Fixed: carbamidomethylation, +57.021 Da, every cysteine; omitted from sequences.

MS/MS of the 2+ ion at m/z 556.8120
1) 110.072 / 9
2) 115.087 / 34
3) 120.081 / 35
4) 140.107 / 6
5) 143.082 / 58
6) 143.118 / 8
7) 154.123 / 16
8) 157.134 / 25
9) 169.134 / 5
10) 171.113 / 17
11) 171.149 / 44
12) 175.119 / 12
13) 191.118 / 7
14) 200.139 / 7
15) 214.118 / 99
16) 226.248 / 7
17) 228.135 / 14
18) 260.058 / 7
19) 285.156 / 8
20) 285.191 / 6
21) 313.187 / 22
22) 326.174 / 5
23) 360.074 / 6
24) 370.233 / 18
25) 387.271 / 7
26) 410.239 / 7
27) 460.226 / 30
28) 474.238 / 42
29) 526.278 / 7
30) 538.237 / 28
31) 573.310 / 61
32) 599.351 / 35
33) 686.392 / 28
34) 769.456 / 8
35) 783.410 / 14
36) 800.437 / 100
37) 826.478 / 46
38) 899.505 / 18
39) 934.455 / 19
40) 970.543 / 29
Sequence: (+43.01)-VAVNILNNGR, 90%
Elemental formula: C46H81N17O15 | Precursor error: -0.3 ppm | From protein: Very long-chain specific acyl-CoA dehydrogenase, mitochondrial (Acadvl, P50544) | Location: 333-342 | Stretches of unproven order: N7-G9
Peak identities: y1 at 175.119; y4 at 460.226; y5 at 573.310; y6 at 686.392; y7 at 800.437; y8 at 899.505; y9 at 970.543; b1 at 143.082; b2 at 214.118; b3 at 313.187; y7-NH3 at 783.410; a1 at 115.087; a3 at 285.191; int AV-CO at 143.118; int AV at 171.113; int NI-CO at 200.139; int NI at 228.135; int AVN at 285.156

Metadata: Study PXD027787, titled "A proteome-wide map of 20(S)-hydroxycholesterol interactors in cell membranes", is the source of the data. Organism: Mus musculus. A biotinylated, photoreactive chemoproteomics probe mimicking the osteogenic oxysterol 20(S)-hydroxycholesterol was used to map its protein interactors in membranes of living mouse fibroblasts. Probe pulldowns with competition by 20(S)-hydroxycholesterol and related sterols were quantified by TMT multiplexing or label-free analysis. The sample: strain: NIH3T3; material: cell lysate; extract: biotinylated 20(S)-hydroxycholesterol probe pulldown. The proteins underwent trypsin digestion. The fragments were produced by HCD.